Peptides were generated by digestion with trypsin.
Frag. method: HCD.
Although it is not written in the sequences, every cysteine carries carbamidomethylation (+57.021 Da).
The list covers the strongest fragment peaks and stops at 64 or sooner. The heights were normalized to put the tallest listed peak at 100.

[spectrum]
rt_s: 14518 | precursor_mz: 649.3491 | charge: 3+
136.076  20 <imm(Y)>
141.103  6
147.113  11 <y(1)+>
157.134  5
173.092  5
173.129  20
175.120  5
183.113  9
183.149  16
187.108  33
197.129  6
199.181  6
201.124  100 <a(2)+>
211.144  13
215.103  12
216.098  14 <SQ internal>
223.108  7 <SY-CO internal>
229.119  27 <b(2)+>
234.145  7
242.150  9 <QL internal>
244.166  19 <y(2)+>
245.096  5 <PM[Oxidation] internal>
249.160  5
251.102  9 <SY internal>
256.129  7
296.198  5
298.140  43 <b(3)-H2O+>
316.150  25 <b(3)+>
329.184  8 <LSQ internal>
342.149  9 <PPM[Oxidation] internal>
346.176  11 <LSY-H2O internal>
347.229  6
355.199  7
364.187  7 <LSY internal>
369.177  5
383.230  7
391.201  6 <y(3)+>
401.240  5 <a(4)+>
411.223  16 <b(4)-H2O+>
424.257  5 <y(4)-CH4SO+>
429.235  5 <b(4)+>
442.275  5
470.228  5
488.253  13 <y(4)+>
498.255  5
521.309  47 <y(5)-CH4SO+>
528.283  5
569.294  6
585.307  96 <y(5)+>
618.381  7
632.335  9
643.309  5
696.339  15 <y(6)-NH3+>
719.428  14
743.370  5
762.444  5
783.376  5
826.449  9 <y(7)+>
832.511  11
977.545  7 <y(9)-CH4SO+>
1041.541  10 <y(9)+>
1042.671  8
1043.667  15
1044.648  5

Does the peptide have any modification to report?
Yes. On the peptide: oxidation on M15.

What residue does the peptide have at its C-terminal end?
That is lysine (K).

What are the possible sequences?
{"DLSILSYLSQLQPPM[Oxidation]PK": "near certain"}

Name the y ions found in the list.
y1, y2, y3, y4, y5, y7 and y9.

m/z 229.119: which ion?
That peak, m/z 229.119, is b(2)+: the first 2 residues (DL), charge 1+.

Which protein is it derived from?
Polynucleotide 5'-hydroxyl-kinase NOL9 (NOL9, Q5SY16), residues 521 to 537.